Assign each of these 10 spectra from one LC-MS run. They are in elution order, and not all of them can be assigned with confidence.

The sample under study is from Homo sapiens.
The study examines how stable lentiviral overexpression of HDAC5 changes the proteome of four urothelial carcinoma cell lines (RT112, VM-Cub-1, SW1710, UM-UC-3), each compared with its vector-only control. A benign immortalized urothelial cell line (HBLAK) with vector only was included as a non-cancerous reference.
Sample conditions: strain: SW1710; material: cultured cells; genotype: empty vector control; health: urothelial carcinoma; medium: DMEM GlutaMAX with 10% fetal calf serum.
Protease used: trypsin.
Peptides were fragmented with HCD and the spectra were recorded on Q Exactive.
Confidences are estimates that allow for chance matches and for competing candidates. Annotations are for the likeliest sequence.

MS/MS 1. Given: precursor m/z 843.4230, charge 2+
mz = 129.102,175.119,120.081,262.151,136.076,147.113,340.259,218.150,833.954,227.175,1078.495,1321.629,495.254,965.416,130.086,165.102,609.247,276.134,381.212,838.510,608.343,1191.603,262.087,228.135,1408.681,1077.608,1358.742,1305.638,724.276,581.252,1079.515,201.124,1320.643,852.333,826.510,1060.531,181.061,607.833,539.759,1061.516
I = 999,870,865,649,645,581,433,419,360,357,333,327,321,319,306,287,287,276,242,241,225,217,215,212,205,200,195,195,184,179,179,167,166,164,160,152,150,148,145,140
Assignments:
m/z 147.11: y1 +K
m/z 218.15: y2 +A
m/z 381.21: y3 +Y
m/z 495.25: y4 +N
m/z 608.34: y5 +L
m/z 1077.61: y9
m/z 607.83: y10^2 +H
m/z 609.25: b5
m/z 724.28: b6 +D
m/z 852.33: b7 +Q
m/z 965.42: b8 +L
m/z 1078.50: b9 +L
m/z 539.76: b9^2
m/z 1191.60: b10 +L
m/z 1305.64: b11 +N
m/z 129.10: y1-H2O
m/z 130.09: y1-NH3
m/z 201.12: y2-NH3
m/z 581.25: a5
m/z 227.18: int(LL)
m/z 228.14: int(LN)
m/z 340.26: int(LLL)
m/z 136.08: Y immonium
First choice: C(pyrocam)KAEHDQLLLNYAK
Match probability: 70%
Observed mass: 1684.831 Da

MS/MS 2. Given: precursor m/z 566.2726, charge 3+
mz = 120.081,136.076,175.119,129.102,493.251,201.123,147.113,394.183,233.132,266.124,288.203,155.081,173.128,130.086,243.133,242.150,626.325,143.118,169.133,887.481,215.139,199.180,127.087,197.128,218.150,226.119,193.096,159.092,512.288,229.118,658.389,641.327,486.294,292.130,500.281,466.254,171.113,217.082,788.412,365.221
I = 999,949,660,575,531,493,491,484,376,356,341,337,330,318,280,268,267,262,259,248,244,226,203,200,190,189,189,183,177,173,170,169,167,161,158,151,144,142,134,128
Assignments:
m/z 147.11: y1 +K
m/z 218.15: y2 +A
m/z 365.22: y3 +F
m/z 512.29: y4 +F
m/z 641.33: y5 +E
m/z 266.12: b2 +(cam)-AH
m/z 394.18: b3 +Q
m/z 493.25: b4 +V
m/z 129.10: y1-H2O
m/z 130.09: y1-NH3
m/z 201.12: y2-NH3
m/z 229.12: int(VE)
m/z 120.08: F immonium
m/z 136.08: Y immonium
First choice: (cam)-AHQVVEDGYEFFAK
Match probability: 70%
Alternative assignments: AH(cam)QVVEDGYEFFAK (confidence 5%)
The fragments leave the site open.
Observed mass: 1695.796 Da

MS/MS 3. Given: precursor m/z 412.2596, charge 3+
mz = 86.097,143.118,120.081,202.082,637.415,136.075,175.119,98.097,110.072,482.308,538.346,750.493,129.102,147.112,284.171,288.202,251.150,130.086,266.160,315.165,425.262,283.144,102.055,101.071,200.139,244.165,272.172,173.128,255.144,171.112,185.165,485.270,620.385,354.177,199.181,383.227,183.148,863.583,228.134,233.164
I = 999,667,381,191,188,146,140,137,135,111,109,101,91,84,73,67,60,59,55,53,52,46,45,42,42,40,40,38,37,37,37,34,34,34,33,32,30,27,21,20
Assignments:
m/z 175.12: y1 +R
m/z 288.20: y2 +L
m/z 425.26: y3 +H
m/z 538.35: y4 +L
m/z 637.42: y5 +V
m/z 750.49: y6 +I
m/z 863.58: y7 +L
m/z 171.11: b1 +(cam)-I
m/z 485.27: b4 +SNL
m/z 620.39: y5-NH3
m/z 354.18: b3-H2O
m/z 143.12: a1
m/z 200.14: int(NL-CO)
m/z 202.08: int(SN)
m/z 228.13: int(NL)
m/z 251.15: int(LH)
m/z 315.17: int(SNL)
m/z 86.10: L/I immonium
m/z 110.07: H immonium
First choice: (cam)-ISNLIVLHLR
Match probability: 90%
PTMs: carbamidomethylation on the N-terminus; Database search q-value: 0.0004; Observed mass: 1233.757 Da

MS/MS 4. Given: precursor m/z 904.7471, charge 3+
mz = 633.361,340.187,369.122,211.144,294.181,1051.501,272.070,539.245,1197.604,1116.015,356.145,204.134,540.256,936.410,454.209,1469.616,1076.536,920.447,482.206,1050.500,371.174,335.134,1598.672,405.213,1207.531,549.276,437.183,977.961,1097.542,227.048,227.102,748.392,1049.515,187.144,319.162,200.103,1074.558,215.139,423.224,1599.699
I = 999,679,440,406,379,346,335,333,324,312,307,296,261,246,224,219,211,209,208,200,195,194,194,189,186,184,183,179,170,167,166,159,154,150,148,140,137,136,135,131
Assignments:
m/z 294.18: y2 +FK
m/z 423.22: y3 +E
m/z 633.36: y5 +PL
m/z 748.39: y6 +D
m/z 920.45: y16^2
m/z 977.96: y17^2 +D
m/z 1051.50: y18^2 +F
m/z 1116.02: y19^2 +E
m/z 272.07: b2 +C(cam)Q(-nh3)
m/z 369.12: b3 +P
m/z 482.21: b4 +I
m/z 405.21: y3-H2O
m/z 1469.62: b13-H2O
m/z 454.21: a4
m/z 211.14: int(PI)
m/z 340.19: int(PIE)
First choice: C(cam)Q(-nh3)PIEFDATGNRDYAKDDPLEFK
Match probability: 40%
Observed mass: 2711.219 Da

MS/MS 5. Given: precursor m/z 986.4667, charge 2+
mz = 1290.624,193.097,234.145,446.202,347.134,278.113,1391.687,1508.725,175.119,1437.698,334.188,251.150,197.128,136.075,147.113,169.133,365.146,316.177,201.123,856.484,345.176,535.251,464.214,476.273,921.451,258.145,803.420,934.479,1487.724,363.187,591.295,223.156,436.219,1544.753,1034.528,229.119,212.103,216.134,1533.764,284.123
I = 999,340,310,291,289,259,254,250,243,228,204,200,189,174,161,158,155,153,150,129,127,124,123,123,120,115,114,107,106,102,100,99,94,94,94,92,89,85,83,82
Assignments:
m/z 175.12: y1 +R
m/z 803.42: y7
m/z 1290.62: y11
m/z 1437.70: y12 +F
m/z 1508.73: y13 +A
m/z 278.11: b2 +(cam)-YG
m/z 365.15: b3 +S
m/z 464.21: b4 +V
m/z 535.25: b5 +A
m/z 347.13: b3-H2O
m/z 446.20: b4-H2O
m/z 193.10: a1
m/z 436.22: a4
m/z 212.10: int(PN)
m/z 258.15: int(SVA)
m/z 136.08: Y immonium
First choice: (cam)-YGSVAFPNFEQGVAC(cam)LR
Match probability: 40%
Observed mass: 1970.919 Da

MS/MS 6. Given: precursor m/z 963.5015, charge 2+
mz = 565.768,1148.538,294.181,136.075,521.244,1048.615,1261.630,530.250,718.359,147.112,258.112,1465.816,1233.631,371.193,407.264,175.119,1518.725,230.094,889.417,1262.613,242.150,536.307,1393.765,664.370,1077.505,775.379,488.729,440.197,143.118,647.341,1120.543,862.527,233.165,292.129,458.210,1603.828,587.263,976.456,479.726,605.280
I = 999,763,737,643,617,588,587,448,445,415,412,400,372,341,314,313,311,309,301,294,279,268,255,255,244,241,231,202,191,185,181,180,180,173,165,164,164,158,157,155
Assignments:
m/z 147.11: y1 +K
m/z 294.18: y2 +F
m/z 407.26: y3 +L
m/z 536.31: y4 +E
m/z 371.19: b3 +QEL
m/z 1518.73: b13
m/z 647.34: y5-H2O
First choice: QELDDILKFGTEELFK selected as M+1
Match probability: 85%
PTMs: none; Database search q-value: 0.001; Observed mass: 1924.988 Da (M+1 peak)

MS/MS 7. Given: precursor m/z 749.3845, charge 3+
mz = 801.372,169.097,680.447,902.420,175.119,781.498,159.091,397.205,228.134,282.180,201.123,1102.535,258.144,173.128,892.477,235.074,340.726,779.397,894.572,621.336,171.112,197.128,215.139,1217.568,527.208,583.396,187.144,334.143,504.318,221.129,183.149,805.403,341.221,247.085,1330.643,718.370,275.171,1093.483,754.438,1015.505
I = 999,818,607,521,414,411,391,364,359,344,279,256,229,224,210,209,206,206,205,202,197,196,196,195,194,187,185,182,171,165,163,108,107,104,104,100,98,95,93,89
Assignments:
m/z 175.12: y1 +R
m/z 718.37: y6
m/z 805.40: y7 +S
m/z 1093.48: y9 +C(cam)Q
m/z 228.13: b2 +VQ
m/z 341.22: b3 +L
m/z 159.09: W immonium
First choice: VQLLAAWQELC(cam)QSDLSLDR selected as M+1
Match probability: 80%
Observed mass: 2245.132 Da (M+1 peak)

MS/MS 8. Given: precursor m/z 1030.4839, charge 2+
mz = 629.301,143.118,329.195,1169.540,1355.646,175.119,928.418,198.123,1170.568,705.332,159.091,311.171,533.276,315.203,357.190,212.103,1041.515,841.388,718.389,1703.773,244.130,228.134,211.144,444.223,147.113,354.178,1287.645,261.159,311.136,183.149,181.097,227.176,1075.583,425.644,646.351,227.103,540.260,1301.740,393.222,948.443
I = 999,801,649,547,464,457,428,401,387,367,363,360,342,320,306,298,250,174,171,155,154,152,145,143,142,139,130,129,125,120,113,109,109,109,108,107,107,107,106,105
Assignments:
m/z 175.12: y1 +R
m/z 629.30: y5
m/z 841.39: y7 +PD
m/z 928.42: y8 +S
m/z 1041.52: y9 +L
m/z 1169.54: y11 +GA
m/z 1355.65: y12 +W
m/z 1703.77: y15 +SNF
m/z 357.19: b2 +(cam)-LW
m/z 444.22: b3 +S
m/z 705.33: b5 +NF
m/z 948.44: b7 +WG
m/z 540.26: b4-H2O
m/z 143.12: a1
m/z 329.20: a2
m/z 159.09: W immonium
First choice: (cam)-LWSNFWGALSPDGYYAR
Match probability: 75%
Observed mass: 2058.953 Da

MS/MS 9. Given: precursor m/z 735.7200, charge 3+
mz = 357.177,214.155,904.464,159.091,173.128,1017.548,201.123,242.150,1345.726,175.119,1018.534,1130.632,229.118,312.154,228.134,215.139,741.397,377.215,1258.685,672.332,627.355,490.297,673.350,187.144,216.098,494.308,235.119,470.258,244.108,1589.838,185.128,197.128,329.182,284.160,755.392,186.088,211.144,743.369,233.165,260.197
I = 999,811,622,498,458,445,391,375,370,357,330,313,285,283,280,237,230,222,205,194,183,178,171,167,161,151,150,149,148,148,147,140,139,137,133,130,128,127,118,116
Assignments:
m/z 175.12: y1 +R
m/z 377.22: y3 +TT
m/z 490.30: y4 +I
m/z 627.36: y5 +H
m/z 741.40: y6 +N
m/z 904.46: y7 +Y
m/z 1017.55: y8 +I
m/z 1130.63: y9 +L
m/z 1258.69: y10 +Q
m/z 1345.73: y11 +S
m/z 242.15: b2 +(cam)-LA
m/z 357.18: b3 +D
m/z 470.26: b4 +L
m/z 214.16: a2
m/z 329.18: a3
m/z 187.14: int(IT-CO)
m/z 197.13: int(IT-H2O)
m/z 201.12: int(DL-CO)
m/z 215.14: int(IT)
m/z 216.10: int(SQ)
m/z 229.12: int(DL)
m/z 244.11: int(GW)
m/z 159.09: W immonium
First choice: (cam)-LADLFGWSQLIYNHITTR
Match probability: 70%
Observed mass: 2204.138 Da

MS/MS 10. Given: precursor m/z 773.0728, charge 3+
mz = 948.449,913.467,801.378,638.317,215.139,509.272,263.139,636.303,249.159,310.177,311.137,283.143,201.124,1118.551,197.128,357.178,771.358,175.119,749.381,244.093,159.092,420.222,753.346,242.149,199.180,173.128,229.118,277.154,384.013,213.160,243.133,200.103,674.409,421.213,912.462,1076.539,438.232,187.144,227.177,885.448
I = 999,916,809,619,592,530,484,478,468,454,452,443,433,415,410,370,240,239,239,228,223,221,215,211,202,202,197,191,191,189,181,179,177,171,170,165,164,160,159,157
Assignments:
m/z 420.22: y3 +C(cam)LK
m/z 636.30: y5 +SE
m/z 749.38: y6 +I
m/z 912.46: y7 +Y
m/z 244.09: b2 +NE
m/z 913.47: b8
m/z 1076.54: b9 +Y
First choice: NEADRTLIYITLYISEC(cam)LK selected as M+2
Match probability: 90%
PTMs: carbamidomethylation on C17; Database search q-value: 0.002; Observed mass: 2316.197 Da (M+2 peak)